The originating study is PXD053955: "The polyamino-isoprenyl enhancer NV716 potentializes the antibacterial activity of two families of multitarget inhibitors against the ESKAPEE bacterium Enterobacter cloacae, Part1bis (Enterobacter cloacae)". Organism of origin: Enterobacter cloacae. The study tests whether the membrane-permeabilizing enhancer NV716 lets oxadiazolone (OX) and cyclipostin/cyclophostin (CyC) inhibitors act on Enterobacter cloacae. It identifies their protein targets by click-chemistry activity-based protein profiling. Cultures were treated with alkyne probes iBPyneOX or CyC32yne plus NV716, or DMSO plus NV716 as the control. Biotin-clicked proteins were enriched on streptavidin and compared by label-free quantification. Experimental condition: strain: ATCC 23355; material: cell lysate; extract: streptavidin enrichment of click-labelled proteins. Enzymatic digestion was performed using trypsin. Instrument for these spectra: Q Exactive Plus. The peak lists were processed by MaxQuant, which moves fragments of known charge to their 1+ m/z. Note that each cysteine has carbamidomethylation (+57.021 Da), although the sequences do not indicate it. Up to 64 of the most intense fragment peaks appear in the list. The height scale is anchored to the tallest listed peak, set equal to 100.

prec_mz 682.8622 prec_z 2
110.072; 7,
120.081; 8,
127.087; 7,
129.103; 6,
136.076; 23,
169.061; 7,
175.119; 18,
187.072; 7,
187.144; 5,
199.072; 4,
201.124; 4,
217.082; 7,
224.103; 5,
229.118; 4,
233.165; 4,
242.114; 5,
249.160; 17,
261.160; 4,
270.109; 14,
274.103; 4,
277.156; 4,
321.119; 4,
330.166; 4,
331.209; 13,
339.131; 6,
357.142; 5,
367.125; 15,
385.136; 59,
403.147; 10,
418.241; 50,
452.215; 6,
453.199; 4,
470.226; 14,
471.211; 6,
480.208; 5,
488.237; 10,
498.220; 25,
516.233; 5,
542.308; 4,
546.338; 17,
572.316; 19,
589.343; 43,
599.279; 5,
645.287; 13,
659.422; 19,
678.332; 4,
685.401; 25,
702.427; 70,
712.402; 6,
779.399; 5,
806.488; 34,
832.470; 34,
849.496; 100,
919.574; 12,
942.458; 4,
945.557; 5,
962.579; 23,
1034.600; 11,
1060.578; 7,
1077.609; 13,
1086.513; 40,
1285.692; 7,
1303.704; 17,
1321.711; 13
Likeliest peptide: EGTDLFLK[+43.0058]SGVR
Estimated confidence: 0.90
Elemental formula: C59H97N17O20
Monoisotopic mass: 1363.7096 Da
Explained intensity: 64%
Bond coverage: 9 of 11
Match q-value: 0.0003
Protein: Small ribosomal subunit protein uS4 (rpsD, A0A0M3F0X6)
Location: 15-26
Precursor neutral mass: 1363.710 Da
Order taken from the database: E1-G2, G10-V11
Fragment matches:
| m/z | ion |
|---|---|
| 120.081 | immonium F |
| 169.061 | b2-H2O |
| 175.119 | y1 |
| 187.072 | b2 |
| 199.072 | internal TD-H2O |
| 201.124 | internal DL-CO |
| 217.082 | internal TD |
| 229.118 | internal DL |
| 233.165 | internal LF-CO |
| 261.160 | internal LF |
| 270.109 | b3-H2O |
| 274.103 | internal GTD |
| 330.166 | internal TDL |
| 331.209 | y3 |
| 385.136 | b4-H2O |
| 403.147 | b4 |
| 418.241 | y4 |
| 488.237 | a5 |
| 498.220 | b5-H2O |
| 516.233 | b5 |
| 572.316 | y5-NH3 |
| 589.343 | y5 |
| 645.287 | b6-H2O |
| 685.401 | y6-NH3 |
| 702.427 | y6 |
| 832.470 | y7-NH3 |
| 849.496 | y7 |
| 945.557 | y8-NH3 |
| 962.579 | y8 |
| 1060.578 | y9-NH3 |
| 1077.609 | y9 |